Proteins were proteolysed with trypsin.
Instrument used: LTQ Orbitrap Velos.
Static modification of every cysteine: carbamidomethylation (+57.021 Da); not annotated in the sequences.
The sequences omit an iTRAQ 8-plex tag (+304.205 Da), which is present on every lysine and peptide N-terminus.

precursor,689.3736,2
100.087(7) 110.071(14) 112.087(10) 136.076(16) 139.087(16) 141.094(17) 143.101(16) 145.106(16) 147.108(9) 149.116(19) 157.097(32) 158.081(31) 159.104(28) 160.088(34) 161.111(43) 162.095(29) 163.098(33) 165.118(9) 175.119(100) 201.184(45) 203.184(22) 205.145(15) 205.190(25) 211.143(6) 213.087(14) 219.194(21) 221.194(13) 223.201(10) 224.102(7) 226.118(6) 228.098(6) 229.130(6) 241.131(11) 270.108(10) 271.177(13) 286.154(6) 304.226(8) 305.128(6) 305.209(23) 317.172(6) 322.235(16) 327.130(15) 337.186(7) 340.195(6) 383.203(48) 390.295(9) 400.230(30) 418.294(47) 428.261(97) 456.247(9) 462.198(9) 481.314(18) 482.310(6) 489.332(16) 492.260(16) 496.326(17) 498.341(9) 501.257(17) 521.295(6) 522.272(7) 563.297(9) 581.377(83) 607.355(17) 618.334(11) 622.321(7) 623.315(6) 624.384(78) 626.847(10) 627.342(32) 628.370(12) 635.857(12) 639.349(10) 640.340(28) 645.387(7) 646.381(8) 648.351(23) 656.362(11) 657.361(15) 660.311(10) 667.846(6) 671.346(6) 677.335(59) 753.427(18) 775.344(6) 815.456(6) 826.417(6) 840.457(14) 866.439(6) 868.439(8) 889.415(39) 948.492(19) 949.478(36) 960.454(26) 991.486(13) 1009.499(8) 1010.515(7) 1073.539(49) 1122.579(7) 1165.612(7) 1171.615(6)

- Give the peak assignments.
  112.087,imm R-NH3
136.076,imm Y
175.119,y1
226.118,int. PGA
229.130,y2-NH3
286.154,y3-NH3
327.130,int. PDN
383.203,y4-NH3
400.230,y4
418.294,b1
489.332,b2
563.297,y5
660.311,y6-NH3
677.335,y6
775.344,y7-NH3
815.456,b5
889.415,y8
960.454,y9

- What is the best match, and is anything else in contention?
  * LAPDNYPGAR - confident, 99%

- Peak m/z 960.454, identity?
  For m/z 960.454, the assignment is y9: the last 9 residues (APDNYPGAR), charge 1+.

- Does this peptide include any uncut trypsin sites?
  It has none.

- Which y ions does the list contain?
  y1, y4, y5, y6, y8 and y9.

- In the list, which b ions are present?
  b1, b2 and b5.